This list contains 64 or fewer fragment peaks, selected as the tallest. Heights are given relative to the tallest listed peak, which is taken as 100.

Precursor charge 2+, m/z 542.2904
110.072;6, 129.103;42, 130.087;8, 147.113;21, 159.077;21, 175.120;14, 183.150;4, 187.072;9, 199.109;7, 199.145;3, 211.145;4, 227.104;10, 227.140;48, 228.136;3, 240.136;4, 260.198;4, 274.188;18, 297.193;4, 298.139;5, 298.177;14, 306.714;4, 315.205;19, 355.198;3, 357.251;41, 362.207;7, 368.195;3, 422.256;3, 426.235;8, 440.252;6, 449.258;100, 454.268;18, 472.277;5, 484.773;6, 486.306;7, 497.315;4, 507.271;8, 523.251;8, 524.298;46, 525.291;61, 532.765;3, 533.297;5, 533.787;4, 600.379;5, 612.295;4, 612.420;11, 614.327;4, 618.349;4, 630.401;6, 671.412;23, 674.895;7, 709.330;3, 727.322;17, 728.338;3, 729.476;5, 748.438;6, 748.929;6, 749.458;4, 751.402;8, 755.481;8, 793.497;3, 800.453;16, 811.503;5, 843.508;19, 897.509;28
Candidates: {"DAPEAKDPIK": "99%"}
PTMs: none; Theoretical neutral mass: 1082.5608 Da; Precursor error: +5.0 ppm; Matched intensity: 50%; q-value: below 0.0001; Taxon: Nitratidesulfovibrio vulgaris; Neutral mass: 1082.566 Da; Order not shown by the fragments: none
Ions assigned:
449.258  y8^2+
129.103  y1-H2O
357.251  y3
897.509  y8
671.412  y6
147.113  y1
159.077  a2
454.268  y4-H2O
727.322  b7
800.453  y7
227.104  internal PE
187.072  b2
130.087  y1-NH3
426.235  internal PEAK
199.109  internal PE-CO
484.773  y9^2+
440.252  y8-H2O^2+
600.379  y5
298.139  b6-NH3^2+
472.277  y4
211.145  internal PI
612.295  b6
183.150  internal PI-CO
260.198  y2

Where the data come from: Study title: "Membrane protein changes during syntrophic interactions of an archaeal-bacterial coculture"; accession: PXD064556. Organisms in this study: Nitratidesulfovibrio vulgaris str. Hildenborough and Methanococcus maripaludis S2. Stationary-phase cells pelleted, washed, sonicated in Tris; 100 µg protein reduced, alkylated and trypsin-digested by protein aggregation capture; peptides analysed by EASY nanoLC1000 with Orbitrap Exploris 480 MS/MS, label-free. Sample conditions: material: whole cells; medium: CCMA medium, anaerobic, 37 °C; time: stationary phase. Enzyme: trypsin. Instrument: Orbitrap Exploris 480; fragmentation: HCD.